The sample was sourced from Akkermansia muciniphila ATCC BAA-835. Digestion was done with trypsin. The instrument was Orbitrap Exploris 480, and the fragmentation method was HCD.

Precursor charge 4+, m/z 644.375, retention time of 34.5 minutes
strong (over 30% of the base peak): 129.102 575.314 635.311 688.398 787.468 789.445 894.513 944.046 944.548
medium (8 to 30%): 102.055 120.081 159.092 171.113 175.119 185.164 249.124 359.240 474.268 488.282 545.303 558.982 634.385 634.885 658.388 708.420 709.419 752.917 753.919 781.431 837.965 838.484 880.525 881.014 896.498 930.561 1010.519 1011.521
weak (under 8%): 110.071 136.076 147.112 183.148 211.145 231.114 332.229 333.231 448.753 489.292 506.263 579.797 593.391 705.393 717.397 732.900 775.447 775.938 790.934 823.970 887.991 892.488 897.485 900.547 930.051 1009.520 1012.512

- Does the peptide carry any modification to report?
  No, there is none to report.

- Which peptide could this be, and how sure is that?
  {"LGAYELLHRKDLPAPIVISEAIR": "very high"}

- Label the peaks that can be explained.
  102.055 -> immonium E, 110.071 -> immonium H, 136.076 -> immonium Y, 171.113 -> b2, 175.119 -> y1, 183.148 -> LP-CO internal, 211.145 -> LP internal, 359.240 -> y3, 488.282 -> y4, 558.982 -> b15 3+, 575.314 -> y5, 688.398 -> y6, 705.393 -> b12 2+, 753.919 -> b13 2+, 787.468 -> y7, 789.445 -> b14 2+, 837.965 -> b15 2+, 894.513 -> b16 2+, 897.485 -> b8, 900.547 -> y8, 944.046 -> b17 2+, 944.548 -> b17 2+ M+1

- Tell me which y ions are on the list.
  y1, y3, y4, y5, y6, y7 and y8.

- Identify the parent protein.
  Transcription antitermination protein NusB (nusB, B2UNF0), residues 244 to 266.

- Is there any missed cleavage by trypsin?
  Uncut after R9 and K10; total 2.